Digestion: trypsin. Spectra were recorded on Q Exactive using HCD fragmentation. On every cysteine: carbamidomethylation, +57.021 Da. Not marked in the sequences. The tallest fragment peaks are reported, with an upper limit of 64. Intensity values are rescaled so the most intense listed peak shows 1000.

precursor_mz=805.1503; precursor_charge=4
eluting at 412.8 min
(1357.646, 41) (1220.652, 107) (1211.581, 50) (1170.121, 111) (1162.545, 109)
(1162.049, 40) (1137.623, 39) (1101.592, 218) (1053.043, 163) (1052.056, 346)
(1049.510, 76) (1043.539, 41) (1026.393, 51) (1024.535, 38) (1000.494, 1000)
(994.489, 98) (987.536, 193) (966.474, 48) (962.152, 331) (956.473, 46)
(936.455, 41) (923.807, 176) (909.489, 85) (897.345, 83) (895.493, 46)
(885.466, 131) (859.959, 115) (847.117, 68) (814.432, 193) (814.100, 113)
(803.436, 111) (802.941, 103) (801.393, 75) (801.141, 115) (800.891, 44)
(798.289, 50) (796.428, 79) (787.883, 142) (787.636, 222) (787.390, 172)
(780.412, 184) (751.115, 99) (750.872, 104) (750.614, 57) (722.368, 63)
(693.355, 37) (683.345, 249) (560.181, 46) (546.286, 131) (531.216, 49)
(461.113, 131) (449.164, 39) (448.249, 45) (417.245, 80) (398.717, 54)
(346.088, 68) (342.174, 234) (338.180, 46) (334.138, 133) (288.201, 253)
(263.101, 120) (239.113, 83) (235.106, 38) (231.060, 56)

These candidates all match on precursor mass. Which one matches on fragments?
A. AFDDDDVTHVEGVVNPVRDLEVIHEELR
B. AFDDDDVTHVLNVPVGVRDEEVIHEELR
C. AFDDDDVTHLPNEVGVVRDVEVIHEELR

A

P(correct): 99%
Peak labels:
231.060: internal DD
235.106: internal FD-CO
239.113: internal TH
263.101: internal FD
288.201: y2+
334.138: b3+
338.180: internal VTH
342.174: y5++
346.088: internal DDD
398.717: y6++
417.245: y3+
448.249: y7++
449.164: b4+
461.113: internal DDDD
546.286: y4+
683.345: y5+
750.614: y26++++
750.872: y26++++ M+1
780.412: y20+++
787.390: y27++++
787.636: y27++++ M+1
787.883: y27++++ M+2
796.428: y6+
800.891: p-NH3++++
801.141: p-NH3++++ M+1
801.393: p-NH3++++ M+2
802.941: y13++
803.436: y13++ M+1
814.100: y21+++
814.432: y21+++ M+1
847.117: y22+++
859.959: y14++
885.466: y23+++
895.493: y7+
909.489: y15++
923.807: y24+++
962.152: y25+++
987.536: y17++
1000.494: y26+++
1024.535: y8+
1043.539: y18-NH3++
1049.510: y27+++
1052.056: y18++
1101.592: y19++
1137.623: y9+
1162.049: b21++
1162.545: b21++ M+1
1170.121: y20++
1211.581: b22++
1220.652: y21++